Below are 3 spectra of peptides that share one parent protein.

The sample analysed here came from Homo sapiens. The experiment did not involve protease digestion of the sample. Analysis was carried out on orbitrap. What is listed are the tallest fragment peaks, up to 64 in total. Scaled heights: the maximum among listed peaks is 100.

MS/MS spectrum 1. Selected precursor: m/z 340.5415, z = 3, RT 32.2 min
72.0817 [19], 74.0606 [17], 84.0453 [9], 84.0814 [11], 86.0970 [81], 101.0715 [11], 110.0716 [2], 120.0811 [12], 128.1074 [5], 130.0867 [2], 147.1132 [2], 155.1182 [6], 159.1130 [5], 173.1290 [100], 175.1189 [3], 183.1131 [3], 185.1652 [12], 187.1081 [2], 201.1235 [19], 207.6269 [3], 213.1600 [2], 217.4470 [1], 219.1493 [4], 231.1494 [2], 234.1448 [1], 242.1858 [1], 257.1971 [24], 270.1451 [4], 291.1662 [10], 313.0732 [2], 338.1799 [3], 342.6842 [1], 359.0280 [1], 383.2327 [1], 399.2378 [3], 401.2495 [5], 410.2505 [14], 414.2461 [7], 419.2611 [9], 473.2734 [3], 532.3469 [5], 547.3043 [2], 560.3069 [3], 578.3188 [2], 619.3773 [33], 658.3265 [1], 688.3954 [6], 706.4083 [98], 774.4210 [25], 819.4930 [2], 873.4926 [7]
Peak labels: 147.1132 y1; 74.0606 y1++; 234.1448 y2; 291.1662 y3; 419.2611 y4; 532.3469 y5; 619.3773 y6; 706.4083 y7; 819.4930 y8; 410.2505 y8++; 201.1235 b2; 130.0867 y1-NH3; 401.2495 y4-H2O; 688.3954 y7-H2O; 183.1131 b2-H2O; 383.2327 b4-H2O; 173.1290 a2; 185.1652 int. VI-CO; 213.1600 int. VI; 242.1858 int. IK; 72.0817 imm. V; 84.0814 imm. K-NH3; 86.0970 imm. L/I
Candidate: TVISSIKGSK
How sure: 99%

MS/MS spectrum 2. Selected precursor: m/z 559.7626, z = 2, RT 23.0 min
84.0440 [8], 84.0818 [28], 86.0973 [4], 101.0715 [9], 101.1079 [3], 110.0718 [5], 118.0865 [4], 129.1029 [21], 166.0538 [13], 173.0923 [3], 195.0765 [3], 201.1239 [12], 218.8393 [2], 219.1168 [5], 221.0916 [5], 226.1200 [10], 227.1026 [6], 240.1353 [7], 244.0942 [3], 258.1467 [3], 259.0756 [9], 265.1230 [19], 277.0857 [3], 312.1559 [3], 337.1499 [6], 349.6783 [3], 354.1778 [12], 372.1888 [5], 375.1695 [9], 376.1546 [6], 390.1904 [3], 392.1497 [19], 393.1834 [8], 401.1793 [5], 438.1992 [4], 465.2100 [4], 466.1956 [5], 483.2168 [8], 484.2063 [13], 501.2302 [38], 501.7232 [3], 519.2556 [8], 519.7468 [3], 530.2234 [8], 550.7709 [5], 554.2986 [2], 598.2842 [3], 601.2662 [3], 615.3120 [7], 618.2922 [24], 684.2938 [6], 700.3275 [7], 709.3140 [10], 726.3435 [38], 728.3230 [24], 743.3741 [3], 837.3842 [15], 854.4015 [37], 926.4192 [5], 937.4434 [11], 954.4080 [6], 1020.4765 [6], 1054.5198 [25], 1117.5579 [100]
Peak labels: 118.0865 y1; 265.1230 y2; 393.1834 y3; 618.2922 y5; 258.1467 b2; 372.1888 b3; 501.2302 b4; 598.2842 b5; 726.3435 b6; 854.4015 b7; 201.1239 y2-CH4SO; 375.1695 y3-H2O; 376.1546 y3-NH3; 554.2986 y5-CH4SO; 601.2662 y5-NH3; 926.4192 y8-CH4SO; 240.1353 b2-H2O; 354.1778 b3-H2O; 483.2168 b4-H2O; 484.2063 b4-NH3; 709.3140 b6-NH3; 937.4434 b8-CH4SO; 101.1079 a1; 84.0440 imm. E-H2O; 84.0818 imm. K-NH3; 101.0715 imm. Q
Candidate: KENEPQQM(+15.99)V
How sure: 99%

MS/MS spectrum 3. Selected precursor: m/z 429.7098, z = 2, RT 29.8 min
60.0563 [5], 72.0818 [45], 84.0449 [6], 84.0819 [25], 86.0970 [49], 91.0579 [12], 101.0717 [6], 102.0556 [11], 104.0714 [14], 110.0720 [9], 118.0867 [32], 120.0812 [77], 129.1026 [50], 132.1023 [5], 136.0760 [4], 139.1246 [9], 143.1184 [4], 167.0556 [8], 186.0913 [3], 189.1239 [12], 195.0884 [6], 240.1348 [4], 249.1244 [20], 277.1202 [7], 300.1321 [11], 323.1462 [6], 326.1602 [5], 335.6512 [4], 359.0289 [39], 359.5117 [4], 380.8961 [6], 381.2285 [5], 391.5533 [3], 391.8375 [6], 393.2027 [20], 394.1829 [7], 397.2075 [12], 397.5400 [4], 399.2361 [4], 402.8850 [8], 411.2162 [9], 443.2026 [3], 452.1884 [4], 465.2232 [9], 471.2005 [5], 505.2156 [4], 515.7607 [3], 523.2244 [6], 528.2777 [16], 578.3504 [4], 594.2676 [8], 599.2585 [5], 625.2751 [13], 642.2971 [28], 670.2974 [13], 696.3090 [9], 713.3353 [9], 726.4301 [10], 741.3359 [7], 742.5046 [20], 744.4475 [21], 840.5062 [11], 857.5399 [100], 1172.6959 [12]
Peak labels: 118.0867 y1; 189.1239 y2; 277.1202 b2; 471.2005 b4; 599.2585 b5; 300.1321 b5++; 670.2974 b6; 335.6512 b6++; 741.3359 b7; 249.1244 a2; 443.2026 a4; 642.2971 a6; 713.3353 a7; 323.1462 int. GHQ; 394.1829 int. GHQA; 452.1884 int. EGHQ; 72.0818 imm. V; 84.0449 imm. E-H2O; 101.0717 imm. Q; 102.0556 imm. E; 110.0720 imm. H; 120.0812 imm. F
Candidate: FEGHQAAV
How sure: 95%

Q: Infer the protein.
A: Zinc finger protein 106 (ZNF106, Q9H2Y7).